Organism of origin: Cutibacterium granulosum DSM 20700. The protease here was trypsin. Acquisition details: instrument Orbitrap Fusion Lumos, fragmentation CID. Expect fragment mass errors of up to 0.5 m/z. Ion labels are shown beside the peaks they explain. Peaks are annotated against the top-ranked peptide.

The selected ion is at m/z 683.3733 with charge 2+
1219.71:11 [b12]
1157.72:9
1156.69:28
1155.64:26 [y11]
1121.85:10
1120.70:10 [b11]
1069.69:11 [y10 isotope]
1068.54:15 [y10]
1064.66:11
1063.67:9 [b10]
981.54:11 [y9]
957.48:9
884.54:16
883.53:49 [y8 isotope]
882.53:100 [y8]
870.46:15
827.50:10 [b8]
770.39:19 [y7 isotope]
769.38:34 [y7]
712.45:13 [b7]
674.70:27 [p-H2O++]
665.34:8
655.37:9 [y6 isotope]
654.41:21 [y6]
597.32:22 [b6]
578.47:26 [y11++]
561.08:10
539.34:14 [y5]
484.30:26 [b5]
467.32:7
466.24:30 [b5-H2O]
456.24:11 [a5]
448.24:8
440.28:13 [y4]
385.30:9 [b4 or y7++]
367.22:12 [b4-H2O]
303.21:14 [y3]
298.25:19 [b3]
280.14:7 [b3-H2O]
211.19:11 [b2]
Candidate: PLSSVIDDVHGVK
Chance of being right: 0.99
Runners-up: none in contention
Mods: none | Bond coverage: 11 of 12 | Protein: L-lactate dehydrogenase (ldh, U1FA75) | Organism: Cutibacterium granulosum | Measured neutral mass: 1364.732 Da | Specificity: one end was not made by the enzyme | Order not shown by the fragments: P1-L2